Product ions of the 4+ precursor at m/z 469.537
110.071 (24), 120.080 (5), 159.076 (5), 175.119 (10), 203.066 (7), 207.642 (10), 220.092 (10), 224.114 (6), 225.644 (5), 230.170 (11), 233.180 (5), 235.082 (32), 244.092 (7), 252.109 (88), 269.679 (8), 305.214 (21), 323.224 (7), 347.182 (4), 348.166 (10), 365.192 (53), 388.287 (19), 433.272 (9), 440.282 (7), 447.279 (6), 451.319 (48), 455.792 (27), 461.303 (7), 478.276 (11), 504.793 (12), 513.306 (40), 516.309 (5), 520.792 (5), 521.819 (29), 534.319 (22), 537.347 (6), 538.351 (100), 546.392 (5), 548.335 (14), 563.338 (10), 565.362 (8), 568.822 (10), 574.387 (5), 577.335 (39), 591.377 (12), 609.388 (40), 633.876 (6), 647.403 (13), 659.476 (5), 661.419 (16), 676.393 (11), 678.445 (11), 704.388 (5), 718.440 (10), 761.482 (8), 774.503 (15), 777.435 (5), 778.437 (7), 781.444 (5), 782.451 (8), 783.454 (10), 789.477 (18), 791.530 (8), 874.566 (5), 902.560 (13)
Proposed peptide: NHIIK(+304.21)DQLASK(+304.21)
Estimated probability: 99%
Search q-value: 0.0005
From protein: Transforming growth factor-beta-induced protein ig-h3 (TGFBI, Q15582)
Residues: 437-447
Taxon: Homo sapiens
Neutral mass: 1874.119 Da
What each peak is: y1 = 451.319; y2 = 538.351; y2(2+) = 269.679; y3 = 609.388; b2 = 252.109; b3 = 365.192; b4 = 478.276; b5(2+) = 455.792; b6(2+) = 513.306; b7(2+) = 577.335; b8(2+) = 633.876; y3-H2O = 591.377; b2-NH3 = 235.082; b3-H2O = 347.182; b3-NH3 = 348.166; b5-NH3(2+) = 447.279; b6-NH3(2+) = 504.793; b7-NH3(2+) = 568.822; a2 = 224.114; internal-AS = 159.076; internal-DQ = 244.092; internal-IK(+304.21) = 546.392; internal-K(+304.21)D = 548.335; internal-IIK(+304.21) = 659.476; internal-IK(+304.21)D = 661.419; internal-K(+304.21)DQ = 676.393; internal-IIK(+304.21)D = 774.503; internal-IK(+304.21)DQ = 789.477; immonium H = 110.071; whole tag = 305.214

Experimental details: Sample: Homo sapiens. The enzyme used for digestion was trypsin. Fragmentation was carried out by HCD, with Orbitrap Exploris 480 as the instrument.